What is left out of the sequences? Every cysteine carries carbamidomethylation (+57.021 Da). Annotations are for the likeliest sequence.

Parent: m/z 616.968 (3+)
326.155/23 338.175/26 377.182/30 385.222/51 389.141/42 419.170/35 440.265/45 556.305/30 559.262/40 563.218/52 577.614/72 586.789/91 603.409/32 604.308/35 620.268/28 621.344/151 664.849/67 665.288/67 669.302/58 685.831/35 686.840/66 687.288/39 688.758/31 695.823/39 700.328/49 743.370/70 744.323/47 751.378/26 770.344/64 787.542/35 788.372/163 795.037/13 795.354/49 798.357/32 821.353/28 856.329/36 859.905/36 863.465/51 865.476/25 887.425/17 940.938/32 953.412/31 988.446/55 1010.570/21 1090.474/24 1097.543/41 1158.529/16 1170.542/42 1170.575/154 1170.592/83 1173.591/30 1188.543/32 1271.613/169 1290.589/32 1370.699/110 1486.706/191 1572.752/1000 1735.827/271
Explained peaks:
ion	m/z
y3	385.222
y5	621.344
y7	863.465
y9	1170.575
y10	1271.613
y11	1370.699
y12++	743.370
y13	1572.752
y14	1735.827
y14-NH3++	859.905
b7-H2O	821.353
Likeliest peptide: IYSDVTCFLEHVTHK (prob. 0.99)
Theoretical neutral mass: 1847.8876 Da | Bonds covered: 9 of 14 | Residues the ladder does not order: C7-F8, L9-E10, H11-V12, T13-K15

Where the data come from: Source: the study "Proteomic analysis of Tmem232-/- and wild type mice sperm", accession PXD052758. Sample source (organism): Mus musculus. The protein sample was treated with trypsin for digestion. The instrument used was timsTOF Pro. Fragment peaks have been charge-reduced to 1+ wherever their charge could be determined.